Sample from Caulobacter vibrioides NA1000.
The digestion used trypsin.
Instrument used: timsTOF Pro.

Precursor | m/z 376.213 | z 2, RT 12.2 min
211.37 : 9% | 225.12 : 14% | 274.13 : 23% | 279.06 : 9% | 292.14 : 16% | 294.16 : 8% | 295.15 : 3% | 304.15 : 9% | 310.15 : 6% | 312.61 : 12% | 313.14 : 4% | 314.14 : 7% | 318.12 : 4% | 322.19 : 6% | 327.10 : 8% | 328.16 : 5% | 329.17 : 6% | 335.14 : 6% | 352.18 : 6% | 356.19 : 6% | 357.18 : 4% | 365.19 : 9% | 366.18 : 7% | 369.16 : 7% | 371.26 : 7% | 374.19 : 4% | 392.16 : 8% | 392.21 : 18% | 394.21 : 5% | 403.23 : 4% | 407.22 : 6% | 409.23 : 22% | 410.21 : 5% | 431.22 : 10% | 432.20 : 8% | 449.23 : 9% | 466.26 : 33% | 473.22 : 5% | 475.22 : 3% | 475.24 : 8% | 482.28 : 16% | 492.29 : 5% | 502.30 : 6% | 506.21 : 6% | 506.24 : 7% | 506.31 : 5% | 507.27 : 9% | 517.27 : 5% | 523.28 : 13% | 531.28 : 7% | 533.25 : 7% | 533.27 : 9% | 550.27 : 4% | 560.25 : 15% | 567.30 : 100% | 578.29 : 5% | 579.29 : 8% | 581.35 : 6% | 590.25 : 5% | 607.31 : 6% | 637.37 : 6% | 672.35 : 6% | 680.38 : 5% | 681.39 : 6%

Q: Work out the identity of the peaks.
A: [(567.30, "y5"), (466.26, "y4"), (409.23, "y3"), (392.21, "y3-NH3"), (292.14, "int GPH"), (449.23, "y4-NH3"), (680.38, "y6"), (550.27, "y5-NH3"), (295.15, "y2-NH3")]

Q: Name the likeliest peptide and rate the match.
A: ALTGPHR
Probability correct: 0.95
Not ruled out: none

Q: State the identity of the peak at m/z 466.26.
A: The annotation at m/z 466.26 is y4, which stands for the last 4 residues (GPHR), charge 1+.